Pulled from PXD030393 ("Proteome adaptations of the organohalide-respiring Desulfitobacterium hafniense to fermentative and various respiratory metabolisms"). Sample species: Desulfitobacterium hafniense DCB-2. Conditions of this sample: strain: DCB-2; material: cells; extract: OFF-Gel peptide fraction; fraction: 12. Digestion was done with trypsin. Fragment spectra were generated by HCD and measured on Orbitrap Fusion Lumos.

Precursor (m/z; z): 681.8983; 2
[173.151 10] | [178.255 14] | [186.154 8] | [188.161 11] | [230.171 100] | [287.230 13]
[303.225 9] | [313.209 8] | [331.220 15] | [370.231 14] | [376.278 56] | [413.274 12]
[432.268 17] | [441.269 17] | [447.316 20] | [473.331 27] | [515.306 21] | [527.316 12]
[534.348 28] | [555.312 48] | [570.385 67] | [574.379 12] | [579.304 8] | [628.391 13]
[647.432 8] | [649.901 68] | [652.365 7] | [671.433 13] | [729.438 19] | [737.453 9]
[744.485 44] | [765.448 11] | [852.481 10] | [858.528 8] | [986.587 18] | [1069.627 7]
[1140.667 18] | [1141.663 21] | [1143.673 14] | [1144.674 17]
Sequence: [+229.1629]-M[+15.9949]GANPLSAK[+229.1629] 99%
Modified residues: a TMT 6/10/11-plex tag on the N-terminus, oxidation on M1 and a TMT 6/10/11-plex tag on K9
Explained intensity: 54%
Cleavages seen: 7 of 8
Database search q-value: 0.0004
Source protein: Smf/DprA SLOG domain-containing protein (Dhaf_0674, B8FVV3)
Residues: 293-301
What each peak is:
ion	m/z
whole tag	230.171
p-CH4SO^2	649.901
y1	376.278
b4-CH4SO	555.312
y5	744.485
y3	534.348
y2	447.316
y8	986.587
b3-CH4SO	441.269
b2-CH4SO	370.231
b6-CH4SO	765.448
b7-CH4SO	852.481
y4	647.432
y6	858.528
b5-CH4SO	652.365